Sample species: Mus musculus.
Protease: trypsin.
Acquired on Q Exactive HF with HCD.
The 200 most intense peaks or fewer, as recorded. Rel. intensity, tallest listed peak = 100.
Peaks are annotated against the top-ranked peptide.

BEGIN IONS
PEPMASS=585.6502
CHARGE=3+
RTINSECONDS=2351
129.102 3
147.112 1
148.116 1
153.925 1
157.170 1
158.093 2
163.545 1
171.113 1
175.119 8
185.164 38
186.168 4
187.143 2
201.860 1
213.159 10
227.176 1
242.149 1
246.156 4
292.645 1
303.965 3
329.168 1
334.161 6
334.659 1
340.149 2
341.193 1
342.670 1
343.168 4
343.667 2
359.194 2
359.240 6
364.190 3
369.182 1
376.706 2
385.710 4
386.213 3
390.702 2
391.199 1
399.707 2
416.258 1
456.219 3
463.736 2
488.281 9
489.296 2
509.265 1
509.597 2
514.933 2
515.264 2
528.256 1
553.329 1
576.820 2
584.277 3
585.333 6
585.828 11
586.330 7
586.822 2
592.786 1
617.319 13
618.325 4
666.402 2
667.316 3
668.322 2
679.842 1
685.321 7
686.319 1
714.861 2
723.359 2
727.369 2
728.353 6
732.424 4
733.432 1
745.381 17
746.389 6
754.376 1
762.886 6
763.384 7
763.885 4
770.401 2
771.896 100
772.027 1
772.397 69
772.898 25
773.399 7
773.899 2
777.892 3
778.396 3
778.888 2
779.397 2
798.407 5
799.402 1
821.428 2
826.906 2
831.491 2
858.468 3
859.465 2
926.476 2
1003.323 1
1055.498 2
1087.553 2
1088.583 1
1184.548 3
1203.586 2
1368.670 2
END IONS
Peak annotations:
175.12 → y1 +R
246.16 → y2 +A
359.24 → y3 +L
488.28 → y4 +E
617.32 → y5 +E
745.38 → y6 +Q
858.47 → y7 +L
1087.55 → y9 +QT
679.84 → y11^2+ +RD
723.36 → y12^2+ +S
771.90 → y13^2+ +P
514.93 → y13^3+
821.43 → y14^2+ +V
213.16 → b2 +LV
158.09 → y1-NH3
727.37 → y6-H2O
728.35 → y6-NH3
364.19 → y6-H2O^2+
592.79 → y10-H2O^2+
714.86 → y12-NH3^2+
762.89 → y13-H2O^2+
763.38 → y13-NH3^2+
185.16 → a2
242.15 → int(LQ)
341.19 → int(PSR)
456.22 → int(PSRD)
584.28 → int(PSRDQ)
685.32 → int(PSRDQT)
186.17 → a2 iso1
515.26 → y13^3+ iso1
618.33 → y5 iso1
686.32 → int(PSRDQT) iso1
746.39 → y6 iso1
763.89 → y13-NH3^2+ iso1
772.40 → y13^2+ iso1
772.90 → y13^2+ iso2
773.40 → y13^2+ iso3
859.47 → y7 iso1
Best hit: LVPSRDQTLQEELAR
Estimated probability: 0.99
Mods: none
Chemical formula: C74H127N23O26
Calculated monoisotopic mass: 1753.9323 Da
Error: -2.0 ppm
Intensity explained: 72%
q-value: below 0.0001
Protein: Alpha-actinin-3 (Actn3, O88990)
Protein positions: 623-637
Order not shown by the fragments: R5-D6, Q7-T8